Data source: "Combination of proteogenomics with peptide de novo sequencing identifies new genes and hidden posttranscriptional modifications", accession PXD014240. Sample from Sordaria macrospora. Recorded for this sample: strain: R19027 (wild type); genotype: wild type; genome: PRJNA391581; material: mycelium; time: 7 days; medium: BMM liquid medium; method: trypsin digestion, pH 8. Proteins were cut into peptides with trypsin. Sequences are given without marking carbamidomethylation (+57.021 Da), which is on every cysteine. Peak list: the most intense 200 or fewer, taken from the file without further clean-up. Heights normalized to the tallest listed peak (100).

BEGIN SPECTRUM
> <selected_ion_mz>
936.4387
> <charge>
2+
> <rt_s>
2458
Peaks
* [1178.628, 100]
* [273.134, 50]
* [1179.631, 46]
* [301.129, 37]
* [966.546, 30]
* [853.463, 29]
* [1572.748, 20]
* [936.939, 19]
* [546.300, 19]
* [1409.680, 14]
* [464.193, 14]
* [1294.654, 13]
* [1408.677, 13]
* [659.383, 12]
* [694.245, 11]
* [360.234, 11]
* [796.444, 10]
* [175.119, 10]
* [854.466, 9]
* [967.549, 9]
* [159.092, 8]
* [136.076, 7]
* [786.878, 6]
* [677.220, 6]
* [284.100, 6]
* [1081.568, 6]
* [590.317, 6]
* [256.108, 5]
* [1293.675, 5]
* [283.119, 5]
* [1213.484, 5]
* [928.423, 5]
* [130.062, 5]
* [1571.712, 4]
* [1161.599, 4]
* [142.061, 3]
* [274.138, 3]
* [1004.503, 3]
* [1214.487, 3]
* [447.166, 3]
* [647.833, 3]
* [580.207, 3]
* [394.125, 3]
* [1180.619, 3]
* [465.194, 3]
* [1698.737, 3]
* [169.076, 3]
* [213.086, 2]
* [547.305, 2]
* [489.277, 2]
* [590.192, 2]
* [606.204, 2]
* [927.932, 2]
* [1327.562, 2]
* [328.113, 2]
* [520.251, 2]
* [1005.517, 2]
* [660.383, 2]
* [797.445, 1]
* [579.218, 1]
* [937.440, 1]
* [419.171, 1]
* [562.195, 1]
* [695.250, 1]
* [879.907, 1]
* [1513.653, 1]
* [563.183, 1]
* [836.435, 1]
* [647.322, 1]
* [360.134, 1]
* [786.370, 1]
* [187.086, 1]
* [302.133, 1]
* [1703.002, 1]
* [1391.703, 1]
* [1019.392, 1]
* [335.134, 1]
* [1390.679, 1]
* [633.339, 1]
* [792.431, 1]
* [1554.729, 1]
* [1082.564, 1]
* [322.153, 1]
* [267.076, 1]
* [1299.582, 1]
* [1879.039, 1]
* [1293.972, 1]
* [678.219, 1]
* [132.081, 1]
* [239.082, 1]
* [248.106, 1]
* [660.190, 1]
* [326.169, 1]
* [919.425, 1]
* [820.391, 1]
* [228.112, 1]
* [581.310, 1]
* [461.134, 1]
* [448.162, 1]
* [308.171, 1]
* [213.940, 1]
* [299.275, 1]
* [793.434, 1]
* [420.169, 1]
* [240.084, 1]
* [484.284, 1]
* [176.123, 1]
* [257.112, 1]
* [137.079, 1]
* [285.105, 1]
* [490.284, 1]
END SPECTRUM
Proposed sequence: NWYDDPDIGHIGEGKR (0.99)
Mods: none | Formula: C82H118N24O27 | Calculated mass: 1870.8598 Da | Cleavages seen: 13 of 15 | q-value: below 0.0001 | Protein: Multicopper oxidase (SMACR_03042, A0A8S8ZTW7) | Location: 621-636 | Protein's organism: Sordaria macrospora | Measured neutral mass: 1870.863 Da
Peak assignments:
136.076 imm Y
137.079 imm Y isotope
159.092 imm W
175.119 y1
176.123 y1 isotope
213.086 internal DP
273.134 a2
274.138 a2 isotope
283.119 b2-H2O
284.100 b2-NH3
285.105 b2-NH3 isotope
301.129 b2
302.133 b2 isotope
308.171 internal IGH
326.169 internal PDI
328.113 internal DDP
360.234 y3
394.125 internal YDD
447.166 b3-NH3
464.193 b3
465.194 b3 isotope
489.277 y4
490.284 y4 isotope
520.251 internal PDIGH
546.300 y5
547.305 y5 isotope
562.195 b4-NH3
579.218 b4
580.207 internal WYDD
581.310 y11-NH3^2+
633.339 internal PDIGHI
647.322 y12^2+
659.383 y6
660.383 y6 isotope
677.220 b5-NH3
678.219 b5-NH3 isotope
694.245 b5
695.250 b5 isotope
786.370 y14^2+
796.444 y7
797.445 y7 isotope
836.435 y8-NH3
853.463 y8
854.466 y8 isotope
927.932 precursor-NH3^2+
966.546 y9
967.549 y9 isotope
1081.568 y10
1082.564 y10 isotope
1161.599 y11-NH3
1178.628 y11
1179.631 y11 isotope
1213.484 b10
1214.487 b10 isotope
1390.679 y13-H2O
1408.677 y13
1409.680 y13 isotope
1554.729 y14-NH3